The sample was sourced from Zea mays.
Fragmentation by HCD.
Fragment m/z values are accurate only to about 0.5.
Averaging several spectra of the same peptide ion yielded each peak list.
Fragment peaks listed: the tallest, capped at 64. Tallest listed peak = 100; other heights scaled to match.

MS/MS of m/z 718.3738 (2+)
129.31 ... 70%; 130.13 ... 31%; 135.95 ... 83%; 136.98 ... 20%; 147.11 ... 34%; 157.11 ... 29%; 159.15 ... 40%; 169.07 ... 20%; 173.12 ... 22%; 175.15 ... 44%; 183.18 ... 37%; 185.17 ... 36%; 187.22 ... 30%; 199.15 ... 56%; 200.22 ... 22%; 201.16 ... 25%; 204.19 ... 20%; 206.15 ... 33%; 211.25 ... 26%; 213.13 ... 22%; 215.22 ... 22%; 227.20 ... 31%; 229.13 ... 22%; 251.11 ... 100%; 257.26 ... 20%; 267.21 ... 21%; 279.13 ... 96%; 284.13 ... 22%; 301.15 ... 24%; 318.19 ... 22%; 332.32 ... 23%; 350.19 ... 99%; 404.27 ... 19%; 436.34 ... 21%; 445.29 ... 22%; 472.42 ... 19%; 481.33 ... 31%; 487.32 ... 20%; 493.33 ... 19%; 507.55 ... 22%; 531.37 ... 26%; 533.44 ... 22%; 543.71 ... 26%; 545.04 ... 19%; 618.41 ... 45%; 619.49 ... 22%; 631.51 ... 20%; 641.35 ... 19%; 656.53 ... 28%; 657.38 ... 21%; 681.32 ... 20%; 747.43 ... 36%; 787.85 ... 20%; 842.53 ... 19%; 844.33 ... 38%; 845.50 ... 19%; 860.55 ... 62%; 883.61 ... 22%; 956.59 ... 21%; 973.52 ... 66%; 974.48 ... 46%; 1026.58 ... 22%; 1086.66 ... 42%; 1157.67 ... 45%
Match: MFAILLEHYNGK
Probability: 0.99
Modified residues: none
Elemental formula: C67H102N16O17S
Calculated monoisotopic mass: 1434.7330 Da
Explained intensity: 45%
Backbone bonds with an ion: 10 of 11
Order taken from the database: M1-F2
Explained peaks: immonium Y 135.95 | y1 147.11 | y2-NH3 187.22 | y2 204.19 | a2 251.11 | b2 279.13 | y3-NH3 301.15 | y3 318.19 | b3 350.19 | b4-H2O 445.29 | y4 481.33 | y8(2+) 487.32 | y5 618.41 | y5+i 619.49 | y6 747.43 | y7 860.55 | y8 973.52 | y8+i 974.48 | y9 1086.66 | y10 1157.67